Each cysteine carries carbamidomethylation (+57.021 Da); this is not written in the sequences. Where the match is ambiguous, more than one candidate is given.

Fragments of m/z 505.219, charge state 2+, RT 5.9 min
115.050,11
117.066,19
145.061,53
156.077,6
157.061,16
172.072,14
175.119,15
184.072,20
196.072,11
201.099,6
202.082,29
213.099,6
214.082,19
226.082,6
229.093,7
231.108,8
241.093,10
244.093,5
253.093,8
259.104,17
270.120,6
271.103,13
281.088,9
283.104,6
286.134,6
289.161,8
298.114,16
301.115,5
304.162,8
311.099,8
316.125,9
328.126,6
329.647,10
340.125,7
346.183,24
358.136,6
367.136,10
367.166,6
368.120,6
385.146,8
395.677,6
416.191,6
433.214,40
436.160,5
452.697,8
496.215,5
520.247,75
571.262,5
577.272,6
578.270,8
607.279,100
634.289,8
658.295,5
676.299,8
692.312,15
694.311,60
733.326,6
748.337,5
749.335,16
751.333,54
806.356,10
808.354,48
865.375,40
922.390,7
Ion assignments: 175.12 -> y1 +R; 289.16 -> y3 +GG; 346.18 -> y4 +G; 433.21 -> y5 +S; 520.25 -> y6 +S; 607.28 -> y7 +S; 694.31 -> y8 +S; 751.33 -> y9 +G; 808.35 -> y10 +G; 865.38 -> y11 +G; 922.39 -> y12 +G; 145.06 -> b2 +SG; 202.08 -> b3 +G; 259.10 -> b4 +G; 316.13 -> b5 +G; 416.19 -> y5-17; 676.30 -> y8-18; 733.33 -> y9-18; 367.17 -> y9-18(2+); 395.68 -> y10-18(2+); 452.70 -> y12-18(2+); 184.07 -> b3-18; 241.09 -> b4-18; 298.11 -> b5-18; 385.15 -> b6-18; 117.07 -> a2; 231.11 -> a4; 496.22 -> p-18(2+); 115.05 -> int(GG); 172.07 -> int(GGG); 229.09 -> int(GGGG)
Interpretation: SGGGGSSSSGGGR, probability 0.99
Modifications: none
Formula: C35H60N16O19
Bond coverage: 11 of 12
Organism: Homo sapiens
Order taken from the database: none

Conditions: The biological material was derived from Homo sapiens. Experimental condition: clinical group: histologically normal; time: adult; material: CD8+ T cells; extract: SDS-PAGE gel protein fractionation; method: gel fractionation, LTQ Orbitrap Elite; fraction: 13. enzyme=trypsin. How were the ions fragmented? By HCD.